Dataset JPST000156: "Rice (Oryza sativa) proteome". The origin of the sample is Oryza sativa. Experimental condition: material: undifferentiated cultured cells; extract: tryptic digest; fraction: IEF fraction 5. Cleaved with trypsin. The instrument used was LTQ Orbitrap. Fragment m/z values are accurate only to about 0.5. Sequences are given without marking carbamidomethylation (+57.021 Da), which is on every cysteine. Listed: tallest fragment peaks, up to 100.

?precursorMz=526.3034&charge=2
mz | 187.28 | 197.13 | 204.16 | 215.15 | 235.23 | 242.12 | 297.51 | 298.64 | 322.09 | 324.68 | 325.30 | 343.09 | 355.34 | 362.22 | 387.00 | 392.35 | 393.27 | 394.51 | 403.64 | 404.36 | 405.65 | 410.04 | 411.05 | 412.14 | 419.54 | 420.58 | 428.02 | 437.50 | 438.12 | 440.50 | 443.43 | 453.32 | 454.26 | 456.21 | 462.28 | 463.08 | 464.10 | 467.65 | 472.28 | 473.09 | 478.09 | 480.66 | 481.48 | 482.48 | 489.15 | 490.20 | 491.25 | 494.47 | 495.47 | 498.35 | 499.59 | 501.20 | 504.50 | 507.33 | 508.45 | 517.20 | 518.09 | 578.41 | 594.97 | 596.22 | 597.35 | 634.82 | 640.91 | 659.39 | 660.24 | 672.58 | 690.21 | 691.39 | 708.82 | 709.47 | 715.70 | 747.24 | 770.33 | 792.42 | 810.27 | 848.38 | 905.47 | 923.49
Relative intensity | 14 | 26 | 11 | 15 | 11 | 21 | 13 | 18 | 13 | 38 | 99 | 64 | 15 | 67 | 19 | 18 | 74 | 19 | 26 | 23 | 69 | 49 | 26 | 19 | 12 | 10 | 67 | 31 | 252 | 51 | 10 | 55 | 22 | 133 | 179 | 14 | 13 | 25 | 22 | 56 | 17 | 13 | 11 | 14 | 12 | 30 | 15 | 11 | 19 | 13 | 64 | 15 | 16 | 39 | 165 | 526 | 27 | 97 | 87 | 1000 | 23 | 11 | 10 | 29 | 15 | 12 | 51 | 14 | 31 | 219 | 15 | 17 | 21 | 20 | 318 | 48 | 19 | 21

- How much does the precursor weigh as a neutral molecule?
  By the relation M = (m/z − 1.00728) × 2, M is 1050.592 Da.

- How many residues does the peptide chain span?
  It contains 11 residues.

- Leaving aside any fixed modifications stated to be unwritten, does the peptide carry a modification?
  Modifications to report: none.

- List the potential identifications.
  GALTLPHGTGK
Est. probability: 99%

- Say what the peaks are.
  242.12 b3, 325.30 b4-H2O, 343.09 b4, 362.22 y4, 405.65 y8²⁺, 438.12 b5-H2O, 456.21 b5, 462.28 y9²⁺, 517.20 prec-H2O²⁺, 578.41 y6-H2O, 596.22 y6, 597.35 y6 iso1, 690.21 b7, 709.47 y7, 810.27 y8, 848.38 b9, 923.49 y9

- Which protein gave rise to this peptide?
  Large ribosomal subunit protein uL1c (OsJ_21625, B9FTN9), residues 227 to 237.